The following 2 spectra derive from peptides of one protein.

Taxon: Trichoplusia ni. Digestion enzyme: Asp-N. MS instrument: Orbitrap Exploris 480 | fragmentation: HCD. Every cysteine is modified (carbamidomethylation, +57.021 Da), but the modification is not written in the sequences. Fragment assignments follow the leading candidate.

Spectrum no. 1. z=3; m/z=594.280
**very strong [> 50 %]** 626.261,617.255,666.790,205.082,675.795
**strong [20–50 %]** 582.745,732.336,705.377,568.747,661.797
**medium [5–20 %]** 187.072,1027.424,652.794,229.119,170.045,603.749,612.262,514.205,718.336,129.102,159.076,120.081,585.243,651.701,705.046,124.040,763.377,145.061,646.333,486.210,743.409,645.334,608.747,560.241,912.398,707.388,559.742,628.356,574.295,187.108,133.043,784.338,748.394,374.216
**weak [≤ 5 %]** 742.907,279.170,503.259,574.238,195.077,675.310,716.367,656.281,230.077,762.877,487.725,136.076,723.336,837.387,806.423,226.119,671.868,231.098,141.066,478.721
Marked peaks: 205.08 (y2), 230.08 (b3), 514.21 (b5), 585.24 (b6), 656.28 (b7), 784.34 (b8), 912.40 (b9), 1027.42 (b10), 582.75 (b11^2), 626.26 (b12^2), 675.80 (b13^2), 732.34 (b14^2), 187.07 (y2-H2O), 617.26 (b12-H2O^2), 666.79 (b13-H2O^2), 723.34 (b14-H2O^2), 837.39 (b16-H2O^2), 145.06 (a2), 486.21 (a5), 187.11 (int(SV)), 229.12 (int(ID)), 120.08 (immonium F)
Top candidate: DGGFHAAQQDHSVIIDA, probability 99%

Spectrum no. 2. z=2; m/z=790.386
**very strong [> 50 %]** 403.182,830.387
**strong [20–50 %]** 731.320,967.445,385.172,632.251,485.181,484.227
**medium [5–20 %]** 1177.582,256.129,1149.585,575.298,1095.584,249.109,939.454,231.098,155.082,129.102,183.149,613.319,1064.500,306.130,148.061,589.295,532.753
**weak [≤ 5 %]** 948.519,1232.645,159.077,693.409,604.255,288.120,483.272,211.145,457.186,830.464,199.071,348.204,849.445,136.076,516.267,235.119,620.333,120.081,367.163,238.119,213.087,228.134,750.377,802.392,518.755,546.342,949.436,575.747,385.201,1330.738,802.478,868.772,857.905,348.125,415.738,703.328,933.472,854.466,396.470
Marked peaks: 148.06 (y1), 249.11 (y2), 306.13 (y3), 403.18 (y4), 516.27 (y5), 613.32 (y6), 750.38 (y7), 849.45 (y8), 948.52 (y9), 1095.58 (y10), 1232.65 (y11), 348.13 (b3), 485.18 (b4), 632.25 (b5), 731.32 (b6), 830.39 (b7), 967.45 (b8), 484.23 (b8^2), 1064.50 (b9), 532.75 (b9^2), 1177.58 (b10), 589.30 (b10^2), 231.10 (y2-H2O), 288.12 (y3-H2O), 385.17 (y4-H2O), 199.07 (b2-H2O), 949.44 (b8-H2O), 457.19 (a4), 604.26 (a5), 703.33 (a6), 802.39 (a7), 939.45 (a8), 1149.59 (a10), 155.08 (int(PG)), 159.08 (int(GT)), 183.15 (int(PL-CO)), 211.15 (int(PL)), 235.12 (int(HP)), 238.12 (int(PGT-H2O)), 256.13 (int(PGT)), 348.20 (int(HPL)), 483.27 (int(HFVV)), 120.08 (immonium F)
Top candidate: [Acetyl]-SSMHFVVHPLPGTE, probability 99%

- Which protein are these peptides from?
  HECT-type E3 ubiquitin transferase (LOC113492745, A0A7E5VD20).